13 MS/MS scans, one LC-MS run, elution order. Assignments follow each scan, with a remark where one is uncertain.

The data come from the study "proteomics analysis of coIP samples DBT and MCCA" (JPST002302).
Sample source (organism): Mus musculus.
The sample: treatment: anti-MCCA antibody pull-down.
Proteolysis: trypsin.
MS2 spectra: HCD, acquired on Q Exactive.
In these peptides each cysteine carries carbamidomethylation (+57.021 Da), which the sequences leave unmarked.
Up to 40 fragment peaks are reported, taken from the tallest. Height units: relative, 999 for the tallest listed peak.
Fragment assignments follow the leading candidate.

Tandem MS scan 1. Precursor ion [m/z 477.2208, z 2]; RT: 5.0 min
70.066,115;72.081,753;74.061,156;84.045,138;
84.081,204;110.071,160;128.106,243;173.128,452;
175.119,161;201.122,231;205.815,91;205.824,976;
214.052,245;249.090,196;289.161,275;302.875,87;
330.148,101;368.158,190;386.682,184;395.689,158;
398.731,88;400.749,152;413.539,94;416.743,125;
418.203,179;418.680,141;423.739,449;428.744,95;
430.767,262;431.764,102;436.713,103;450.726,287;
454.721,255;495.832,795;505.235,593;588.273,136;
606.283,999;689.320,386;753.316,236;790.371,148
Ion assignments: 606.283 y6 | 72.081 imm V | 505.235 y5 | 173.128 a2 | 689.320 y7-CH4SO | 289.161 y3 | 753.316 y7 | 201.122 b2 | 249.090 int TM[+15.9949] | 368.158 y7-H2O^2 | 418.203 y4 | 175.119 y1 | 74.061 imm T | 790.371 y8-CH4SO | 418.680 y8-H2O^2 | 84.045 imm E-H2O | 588.273 y6-H2O | 330.148 b3-H2O
Sequence: VTM[+15.9949]TSEGGR, probability 99%

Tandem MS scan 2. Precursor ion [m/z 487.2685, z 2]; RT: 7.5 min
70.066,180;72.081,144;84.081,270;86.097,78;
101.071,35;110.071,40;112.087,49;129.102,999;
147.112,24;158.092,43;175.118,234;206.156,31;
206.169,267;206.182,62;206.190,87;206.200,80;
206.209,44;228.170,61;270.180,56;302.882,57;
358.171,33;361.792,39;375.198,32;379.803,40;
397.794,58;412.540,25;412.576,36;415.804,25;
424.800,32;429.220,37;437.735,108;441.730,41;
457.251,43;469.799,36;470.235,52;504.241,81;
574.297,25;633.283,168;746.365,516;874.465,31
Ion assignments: 746.365 y6 | 84.081 imm K-NH3 | 175.118 y1 | 72.081 imm V | 504.241 y4 | 86.097 imm L/I | 228.170 b2 | 112.087 imm R-NH3 | 158.092 y1-NH3 | 358.171 y3-NH3 | 375.198 y3
Sequence: KVEIEAER, probability 90%

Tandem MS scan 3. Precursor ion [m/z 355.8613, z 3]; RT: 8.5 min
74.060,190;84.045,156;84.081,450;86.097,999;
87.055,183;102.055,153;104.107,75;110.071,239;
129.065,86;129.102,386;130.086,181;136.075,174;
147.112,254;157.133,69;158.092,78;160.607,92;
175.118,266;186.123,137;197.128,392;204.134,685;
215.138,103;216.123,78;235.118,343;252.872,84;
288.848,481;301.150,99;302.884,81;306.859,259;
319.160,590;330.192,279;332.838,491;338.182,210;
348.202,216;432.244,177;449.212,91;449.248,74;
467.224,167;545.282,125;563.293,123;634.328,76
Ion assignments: 86.097 imm L/I | 204.134 y2 | 319.160 y3 | 84.081 imm K-NH3 | 197.128 int IT-H2O | 129.102 y1-H2O | 235.118 b2 | 330.192 b3-H2O | 147.112 y1 | 110.071 imm H | 348.202 b3 | 74.060 y1^2 | 87.055 imm N | 130.086 y1-NH3 | 432.244 y4 | 186.123 y2-H2O | 545.282 b5-H2O | 563.293 b5 | 215.138 int IT | 301.150 y3-H2O | 216.123 b4-H2O^2 | 634.328 b6 | 449.248 b4
Sequence: HPITNAIDGK, probability 99%

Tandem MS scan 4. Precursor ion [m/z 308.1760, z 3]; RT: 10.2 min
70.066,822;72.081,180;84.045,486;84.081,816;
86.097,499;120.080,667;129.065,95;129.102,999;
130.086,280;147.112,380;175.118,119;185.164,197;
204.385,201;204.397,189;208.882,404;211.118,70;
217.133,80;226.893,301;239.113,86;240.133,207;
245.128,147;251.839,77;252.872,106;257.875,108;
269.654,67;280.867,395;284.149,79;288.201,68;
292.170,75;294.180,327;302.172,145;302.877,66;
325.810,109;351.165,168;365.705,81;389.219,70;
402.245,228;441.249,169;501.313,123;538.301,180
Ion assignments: 129.102 y1-H2O | 70.066 imm P | 84.081 imm K-NH3 | 120.080 imm F | 84.045 imm Q-NH3 | 147.112 y1 | 294.180 y2 | 130.086 y1-NH3 | 538.301 y4 | 441.249 y3 | 302.172 prec-H2O^3 | 239.113 b2-H2O | 389.219 y6-NH3^2 | 269.654 y4^2
Sequence: QQKPFFK, probability 99%

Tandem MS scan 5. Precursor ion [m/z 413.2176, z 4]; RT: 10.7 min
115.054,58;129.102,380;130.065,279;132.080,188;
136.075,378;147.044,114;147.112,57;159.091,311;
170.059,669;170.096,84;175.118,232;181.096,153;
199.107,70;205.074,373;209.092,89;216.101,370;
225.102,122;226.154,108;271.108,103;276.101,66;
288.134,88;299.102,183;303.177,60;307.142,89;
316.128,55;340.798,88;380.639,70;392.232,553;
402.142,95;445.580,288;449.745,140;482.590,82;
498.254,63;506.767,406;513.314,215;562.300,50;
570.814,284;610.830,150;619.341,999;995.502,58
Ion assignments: 619.341 y11^2 | 392.232 y7^2 | 506.767 y9^2 | 159.091 imm W | 445.580 y12^3 | 570.814 y10^2 | 175.118 y1 | 513.314 y4 | 610.830 y11-NH3^2 | 449.745 y8^2 | 226.154 int PK | 288.134 a2 | 498.254 y9-NH3^2 | 303.177 y2 | 995.502 y9-NH3 | 316.128 b2 | 562.300 y10-NH3^2
Sequence: WEPPKNDGGRPIQR, probability 99%

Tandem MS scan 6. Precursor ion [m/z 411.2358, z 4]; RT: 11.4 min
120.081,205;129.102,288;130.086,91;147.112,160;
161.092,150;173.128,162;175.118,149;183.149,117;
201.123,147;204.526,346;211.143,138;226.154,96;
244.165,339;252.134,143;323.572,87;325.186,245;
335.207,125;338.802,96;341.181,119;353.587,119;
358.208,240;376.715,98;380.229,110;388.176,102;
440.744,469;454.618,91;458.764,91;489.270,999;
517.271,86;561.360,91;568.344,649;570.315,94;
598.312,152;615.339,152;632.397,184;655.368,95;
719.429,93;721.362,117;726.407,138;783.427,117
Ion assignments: 489.270 b9^2 | 568.344 y5 | 244.165 y2 | 129.102 y1-H2O | 325.186 int PIN | 358.208 y3 | 147.112 y1 | 598.312 b5 | 252.134 int PPG | 726.407 b6 | 211.143 int PI | 341.181 y3-NH3 | 183.149 int PI-CO | 380.229 int KPPG | 388.176 b3 | 226.154 y2-H2O | 570.315 a5 | 130.086 y1-NH3 | 458.764 y9^2
Sequence: ACRPIKPPGPPINPK, probability 99%

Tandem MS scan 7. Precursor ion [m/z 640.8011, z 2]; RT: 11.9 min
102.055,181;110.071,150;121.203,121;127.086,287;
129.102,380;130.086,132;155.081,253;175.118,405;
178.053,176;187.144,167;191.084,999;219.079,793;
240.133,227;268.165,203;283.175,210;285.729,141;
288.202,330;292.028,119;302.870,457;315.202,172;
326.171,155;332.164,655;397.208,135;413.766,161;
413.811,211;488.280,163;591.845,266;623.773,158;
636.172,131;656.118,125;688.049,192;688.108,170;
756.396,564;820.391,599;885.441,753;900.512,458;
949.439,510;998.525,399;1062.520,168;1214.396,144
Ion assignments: 191.084 a2 | 219.079 b2 | 885.441 y8-CH4SO | 332.164 b3 | 820.391 y7 | 756.396 y7-CH4SO | 949.439 y8 | 175.118 y1 | 998.525 y9-CH4SO | 288.202 y2 | 155.081 b2-CH4SO | 268.165 b3-CH4SO | 102.055 imm E | 1062.520 y9 | 488.280 y4 | 397.208 b4-CH4SO
Sequence: M[+15.9949]ALEGQM[+15.9949]AELR, probability 99%

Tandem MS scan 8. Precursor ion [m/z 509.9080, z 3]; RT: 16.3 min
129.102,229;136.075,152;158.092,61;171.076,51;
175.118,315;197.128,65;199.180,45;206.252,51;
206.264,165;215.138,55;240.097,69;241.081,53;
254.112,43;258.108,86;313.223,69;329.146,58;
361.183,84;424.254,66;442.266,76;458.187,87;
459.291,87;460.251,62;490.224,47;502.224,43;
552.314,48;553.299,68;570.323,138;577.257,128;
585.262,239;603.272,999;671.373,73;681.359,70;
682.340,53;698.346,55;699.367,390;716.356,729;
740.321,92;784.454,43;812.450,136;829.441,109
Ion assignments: 175.118 y1 | 136.075 imm Y | 577.257 y5 | 740.321 y6 | 361.183 y3 | 158.092 y1-NH3 | 490.224 y4
Sequence: M[+15.9949]GVQSVAVYSEADR, probability 90%

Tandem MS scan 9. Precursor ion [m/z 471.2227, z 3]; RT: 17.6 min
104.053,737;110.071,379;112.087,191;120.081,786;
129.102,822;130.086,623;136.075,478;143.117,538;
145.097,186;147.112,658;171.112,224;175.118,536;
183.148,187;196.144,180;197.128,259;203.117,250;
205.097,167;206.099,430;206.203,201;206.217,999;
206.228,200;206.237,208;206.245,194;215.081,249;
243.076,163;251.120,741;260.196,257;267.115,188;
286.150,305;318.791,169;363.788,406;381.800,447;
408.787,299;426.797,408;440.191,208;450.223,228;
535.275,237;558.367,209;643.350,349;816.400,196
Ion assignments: 129.102 y1-H2O | 120.081 imm F | 251.120 a2 | 104.053 imm M | 147.112 y1 | 130.086 y1-NH3 | 110.071 imm H | 260.196 y2 | 816.400 y7
Sequence: MFGLM[+15.9949]NSHAM[+15.9949]LK, probability 65% / M[+15.9949]FGLMNSHAM[+15.9949]LK, probability 25%

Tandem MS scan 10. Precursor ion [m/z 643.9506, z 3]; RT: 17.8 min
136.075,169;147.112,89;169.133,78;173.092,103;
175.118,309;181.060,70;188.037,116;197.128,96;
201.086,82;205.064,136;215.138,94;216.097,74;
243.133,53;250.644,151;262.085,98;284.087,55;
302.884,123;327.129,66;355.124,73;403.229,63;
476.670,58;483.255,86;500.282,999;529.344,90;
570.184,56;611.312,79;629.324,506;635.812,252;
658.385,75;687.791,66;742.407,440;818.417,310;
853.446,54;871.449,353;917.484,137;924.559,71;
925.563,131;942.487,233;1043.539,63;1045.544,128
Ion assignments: 500.282 y4 | 629.324 y5 | 742.407 y6 | 871.449 y7 | 175.118 y1 | 942.487 y8 | 136.075 imm Y | 250.644 y4^2 | 205.064 b2 | 173.092 int TA | 197.128 int PV | 215.138 int EI-CO | 483.255 y4-NH3 | 201.086 int AE | 611.312 y5-H2O | 169.133 int PV-CO | 1043.539 y9 | 403.229 y3 | 570.184 b5 | 853.446 y7-H2O | 243.133 int EI
Sequence: GM[+15.9949]SDYSETTAEIEPVER, probability 99%

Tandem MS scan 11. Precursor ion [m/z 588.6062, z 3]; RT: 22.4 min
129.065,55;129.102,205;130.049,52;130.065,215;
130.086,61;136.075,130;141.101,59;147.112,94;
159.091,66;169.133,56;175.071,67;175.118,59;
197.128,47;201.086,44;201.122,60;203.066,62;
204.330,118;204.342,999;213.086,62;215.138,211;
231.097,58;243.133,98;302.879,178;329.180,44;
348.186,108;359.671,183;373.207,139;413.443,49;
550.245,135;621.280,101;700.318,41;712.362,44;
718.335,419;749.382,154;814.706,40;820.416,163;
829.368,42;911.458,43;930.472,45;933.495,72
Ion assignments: 718.335 y8 | 129.102 y1-H2O | 359.671 y8^2 | 550.245 y6 | 348.186 y4 | 621.280 y7 | 147.112 y1 | 175.071 a2 | 159.091 imm W | 203.066 b2 | 130.086 y1-NH3 | 329.180 int NLT | 829.368 y9-H2O | 700.318 y8-H2O
Sequence: DSVNLTWTEPASDGGSK, probability 90%

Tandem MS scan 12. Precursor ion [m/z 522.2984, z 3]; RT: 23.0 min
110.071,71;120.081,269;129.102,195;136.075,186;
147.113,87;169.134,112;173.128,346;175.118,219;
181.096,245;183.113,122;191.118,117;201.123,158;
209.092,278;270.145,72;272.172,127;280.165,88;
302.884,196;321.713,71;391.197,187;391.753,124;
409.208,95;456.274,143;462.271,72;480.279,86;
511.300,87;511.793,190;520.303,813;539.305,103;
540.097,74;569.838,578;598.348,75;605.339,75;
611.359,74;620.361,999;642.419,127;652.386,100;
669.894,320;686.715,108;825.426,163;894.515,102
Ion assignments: 620.361 y10^2 | 520.303 y8^2 | 569.838 y9^2 | 173.128 int VT-CO | 669.894 y11^2 | 209.092 b2-H2O | 175.118 y1 | 511.793 y8-NH3^2 | 201.123 int VT | 456.274 y7^2 | 272.172 y2 | 391.753 y6^2 | 183.113 int VT-H2O | 539.305 y4-NH3 | 894.515 y7-NH3 | 652.386 y5-NH3 | 409.208 b4-H2O | 511.300 y8-H2O^2 | 611.359 y10-H2O^2
Sequence: EPVTVQEILQRPR, probability 99%

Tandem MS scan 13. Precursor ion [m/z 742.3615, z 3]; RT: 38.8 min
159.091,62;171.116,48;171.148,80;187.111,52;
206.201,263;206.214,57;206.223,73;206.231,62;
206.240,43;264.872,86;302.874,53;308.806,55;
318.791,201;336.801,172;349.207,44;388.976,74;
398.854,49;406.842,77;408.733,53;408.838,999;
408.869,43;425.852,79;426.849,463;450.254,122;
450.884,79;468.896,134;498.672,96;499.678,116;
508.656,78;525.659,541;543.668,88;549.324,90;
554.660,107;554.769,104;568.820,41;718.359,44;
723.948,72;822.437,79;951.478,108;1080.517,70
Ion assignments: 450.254 y4 | 951.478 y8 | 549.324 y5 | 171.148 a2 | 822.437 y7 | 1080.517 y9 | 159.091 imm W | 349.207 y3 | 718.359 b6
Sequence: VVWSM[+15.9949]VAENLEECIVTTTK, probability 90%